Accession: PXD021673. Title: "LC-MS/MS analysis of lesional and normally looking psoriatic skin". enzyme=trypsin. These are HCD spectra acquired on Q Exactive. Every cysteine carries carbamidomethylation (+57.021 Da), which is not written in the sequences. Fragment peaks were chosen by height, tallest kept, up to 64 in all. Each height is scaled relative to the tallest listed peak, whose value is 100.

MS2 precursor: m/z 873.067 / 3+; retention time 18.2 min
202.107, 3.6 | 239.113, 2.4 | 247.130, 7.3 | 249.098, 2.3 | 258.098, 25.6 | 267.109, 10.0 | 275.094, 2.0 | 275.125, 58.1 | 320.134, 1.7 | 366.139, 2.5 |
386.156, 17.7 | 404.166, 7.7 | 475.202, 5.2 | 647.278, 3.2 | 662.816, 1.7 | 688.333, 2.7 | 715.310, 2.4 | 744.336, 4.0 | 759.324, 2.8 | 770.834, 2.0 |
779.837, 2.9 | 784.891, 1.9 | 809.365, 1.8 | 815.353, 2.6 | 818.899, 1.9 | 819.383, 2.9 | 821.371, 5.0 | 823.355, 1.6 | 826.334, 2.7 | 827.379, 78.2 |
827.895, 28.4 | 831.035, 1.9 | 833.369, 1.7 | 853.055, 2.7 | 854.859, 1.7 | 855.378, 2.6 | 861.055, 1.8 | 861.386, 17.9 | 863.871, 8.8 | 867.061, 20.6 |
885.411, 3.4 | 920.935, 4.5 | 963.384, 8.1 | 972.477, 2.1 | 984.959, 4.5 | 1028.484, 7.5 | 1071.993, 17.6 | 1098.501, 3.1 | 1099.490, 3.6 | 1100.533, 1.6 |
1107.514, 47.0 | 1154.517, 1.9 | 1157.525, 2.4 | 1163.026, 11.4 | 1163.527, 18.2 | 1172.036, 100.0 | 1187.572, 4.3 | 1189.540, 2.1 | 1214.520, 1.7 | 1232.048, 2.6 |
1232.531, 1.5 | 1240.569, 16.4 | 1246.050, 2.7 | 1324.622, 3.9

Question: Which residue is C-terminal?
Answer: Arginine, written R.

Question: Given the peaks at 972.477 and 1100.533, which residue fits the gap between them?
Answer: The gap equals 128.056 and corresponds to glutamine (Q), which has a residue mass of 128.059.

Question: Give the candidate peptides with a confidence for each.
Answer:
1. HHEASSQADSSRHSQVGQGQSSGPR	very high, 99%

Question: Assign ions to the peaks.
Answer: {"y23^2": 1172.04, "y24^3": 827.38, "b2": 275.13, "y22^2": 1107.51, "y16^2": 827.90, "p-18^3": 867.06, "y23-17^2": 1163.53, "b3-18": 386.16, "y21^2": 1071.99, "y24^2": 1240.57, "y23-18^2": 1163.03, "HE internal": 267.11, "b16-18^2": 863.87, "b9": 963.38, "b3": 404.17, "y20^2": 1028.48, "a2": 247.13, "b4": 475.20, "y18^2": 920.94, "y19^2": 984.96, "y12": 1187.57, "y13": 1324.62, "y17^2": 885.41, "b12^2": 647.28, "y22-18^2": 1098.50, "y16-17^2": 819.38, "b14^2": 759.32, "y7": 688.33, "y24-17^2": 1232.05, "HE-28 internal": 239.11, "HE-18 internal": 249.10, "y10": 972.48, "y16-18^2": 818.90, "y13^2": 662.82, "y11": 1100.53, "b15^2": 823.36}